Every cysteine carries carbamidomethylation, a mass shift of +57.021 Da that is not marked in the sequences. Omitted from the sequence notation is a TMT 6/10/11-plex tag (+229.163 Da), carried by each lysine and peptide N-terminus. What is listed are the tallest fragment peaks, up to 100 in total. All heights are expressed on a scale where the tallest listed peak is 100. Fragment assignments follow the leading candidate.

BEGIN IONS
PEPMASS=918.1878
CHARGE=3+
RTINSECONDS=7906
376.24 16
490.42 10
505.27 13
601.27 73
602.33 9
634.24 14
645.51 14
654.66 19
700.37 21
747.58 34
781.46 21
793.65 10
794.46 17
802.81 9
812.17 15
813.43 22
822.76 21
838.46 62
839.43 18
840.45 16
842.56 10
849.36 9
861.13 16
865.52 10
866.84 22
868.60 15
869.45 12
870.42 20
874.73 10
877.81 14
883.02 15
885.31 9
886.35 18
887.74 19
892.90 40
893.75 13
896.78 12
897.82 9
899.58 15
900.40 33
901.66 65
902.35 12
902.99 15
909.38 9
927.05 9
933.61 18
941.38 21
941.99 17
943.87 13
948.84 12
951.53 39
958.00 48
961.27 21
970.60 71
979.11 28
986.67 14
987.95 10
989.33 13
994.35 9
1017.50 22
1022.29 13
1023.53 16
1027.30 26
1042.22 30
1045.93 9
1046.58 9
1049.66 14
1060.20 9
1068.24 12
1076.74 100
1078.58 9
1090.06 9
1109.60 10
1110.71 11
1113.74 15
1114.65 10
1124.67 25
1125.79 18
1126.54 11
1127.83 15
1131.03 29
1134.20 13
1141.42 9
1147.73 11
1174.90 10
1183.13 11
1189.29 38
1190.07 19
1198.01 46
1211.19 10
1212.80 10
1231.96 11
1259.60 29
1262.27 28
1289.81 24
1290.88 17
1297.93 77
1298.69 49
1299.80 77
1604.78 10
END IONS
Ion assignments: y1 at 376.24; y2 at 505.27; b3 at 601.27; b3 M+1 at 602.33; y3 at 634.24; b4 at 700.37; y9^2 at 747.58; y4 at 781.46; y10^2 at 812.17; b5 at 813.43; y5 at 838.46; y5 M+1 at 839.43; y11^2 at 868.60; b6 at 870.42; b12^2 at 901.66; y12^2 at 941.99; y6 at 951.53; b13^2 at 958.00; y13^2 at 970.60; b14^2 at 986.67; b7 at 1017.50; y14^2 at 1027.30; b15^2 at 1060.20; y15^2 at 1076.74; b16^2 at 1124.67; y16^2 at 1134.20; b17^2 at 1189.29; y17^2 at 1198.01; b9 at 1259.60
What it could be:
#1 QQDVLGFLEANKIGFEEK - 99%
Elemental formula: C117[13C]12H205N26[15N]3O36 | Backbone bonds with an ion: 15 of 17 | Source protein: Adapter SH3BGRL (SH3BGRL, O75368) | Species: Homo sapiens | Order taken from the database: A10-K12

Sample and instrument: Sample from Homo sapiens. Conditions of this sample: fraction: 17. Proteins were digested with trypsin. Spectra were recorded on Orbitrap Fusion Lumos using CID fragmentation. Fragment tolerance: 0.5 m/z.